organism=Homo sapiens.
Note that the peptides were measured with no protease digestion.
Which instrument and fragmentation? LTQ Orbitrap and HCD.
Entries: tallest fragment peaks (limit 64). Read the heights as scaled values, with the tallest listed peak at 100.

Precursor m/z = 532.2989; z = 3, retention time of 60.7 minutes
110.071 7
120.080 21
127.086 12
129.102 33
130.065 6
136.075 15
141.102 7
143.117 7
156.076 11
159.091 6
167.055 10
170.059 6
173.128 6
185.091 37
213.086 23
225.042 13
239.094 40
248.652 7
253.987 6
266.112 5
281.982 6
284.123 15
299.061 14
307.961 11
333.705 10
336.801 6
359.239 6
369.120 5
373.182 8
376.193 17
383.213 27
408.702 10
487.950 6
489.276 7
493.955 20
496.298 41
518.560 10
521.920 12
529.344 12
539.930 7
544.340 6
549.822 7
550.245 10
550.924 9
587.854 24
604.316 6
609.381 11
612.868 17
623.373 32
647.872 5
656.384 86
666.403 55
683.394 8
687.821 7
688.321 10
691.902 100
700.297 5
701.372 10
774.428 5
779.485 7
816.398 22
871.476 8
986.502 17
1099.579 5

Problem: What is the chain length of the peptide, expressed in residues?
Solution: Residues: 15.

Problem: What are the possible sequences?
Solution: DPASFRAAIGLLARH
Estimated confidence: confident, 99%
Close rivals: n/a

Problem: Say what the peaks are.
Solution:
110.071	immonium H
120.080	immonium F
156.076	y(1)
185.091	a(2)
213.086	b(2)
248.652	y(4)++
266.112	b(3)-H2O
284.123	b(3)
333.705	y(6)++
373.182	b(7)++
383.213	y(3)
408.702	b(8)++
493.955	y(14)+++
496.298	y(4)
609.381	y(5)
612.868	y(11)++
647.872	y(12)-NH3++
656.384	y(12)++
666.403	y(6)
683.394	y(13)-NH3++
691.902	y(13)++
779.485	y(7)
816.398	b(8)
986.502	b(10)
1099.579	b(11)